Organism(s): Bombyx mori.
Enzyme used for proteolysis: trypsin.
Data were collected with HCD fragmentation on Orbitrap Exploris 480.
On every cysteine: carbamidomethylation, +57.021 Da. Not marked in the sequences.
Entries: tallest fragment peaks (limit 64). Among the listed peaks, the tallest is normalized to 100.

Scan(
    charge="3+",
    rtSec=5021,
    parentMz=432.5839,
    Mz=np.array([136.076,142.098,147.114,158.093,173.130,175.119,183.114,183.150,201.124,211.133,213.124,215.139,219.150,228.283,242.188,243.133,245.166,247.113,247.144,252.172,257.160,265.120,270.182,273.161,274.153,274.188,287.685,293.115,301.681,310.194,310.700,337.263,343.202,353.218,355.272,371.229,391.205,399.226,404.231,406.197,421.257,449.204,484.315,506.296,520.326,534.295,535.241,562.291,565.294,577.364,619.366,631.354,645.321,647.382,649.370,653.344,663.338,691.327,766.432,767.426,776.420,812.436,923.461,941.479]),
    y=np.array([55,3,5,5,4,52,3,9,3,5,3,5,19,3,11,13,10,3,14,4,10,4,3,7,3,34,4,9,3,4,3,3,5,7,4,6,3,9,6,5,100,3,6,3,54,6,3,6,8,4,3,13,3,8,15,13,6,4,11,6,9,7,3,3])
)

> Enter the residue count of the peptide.
10 residues in total.

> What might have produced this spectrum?
LKLEYEVFVR (prob. 0.99)

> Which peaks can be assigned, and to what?
421.26 [y3] | 136.08 [immonium Y] | 520.33 [y4] | 175.12 [y1] | 274.19 [y2] | 219.15 [internal-VF-CO] | 649.37 [y5] | 247.14 [internal-VF] | 631.35 [y5-H2O] | 243.13 [internal-LE] | 242.19 [b2] | 257.16 [y2-NH3] | 776.42 [b6] | 293.12 [internal-EY] | 647.38 [b5] | 353.22 [internal-KLE-H2O] | 812.44 [y6] | 534.30 [internal-KLEY] | 404.23 [y3-NH3] | 371.23 [internal-KLE] | 484.32 [b4] | 211.13 [y3++] | 406.20 [internal-LEY] | 215.14 [internal-LE-CO] | 158.09 [y1-NH3] | 265.12 [internal-EY-CO] | 355.27 [b3] | 535.24 [internal-LEYE] | 941.48 [y7] | 337.26 [b3-H2O] | 923.46 [y7-H2O]

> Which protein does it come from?
Putative cuticle protein (BmorCPG21, C0H6E8), residues 253 to 262 (not unique: other genes encoding it, 1).

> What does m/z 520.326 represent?
m/z 520.326: y4, the last 4 residues (VFVR), charge 1+.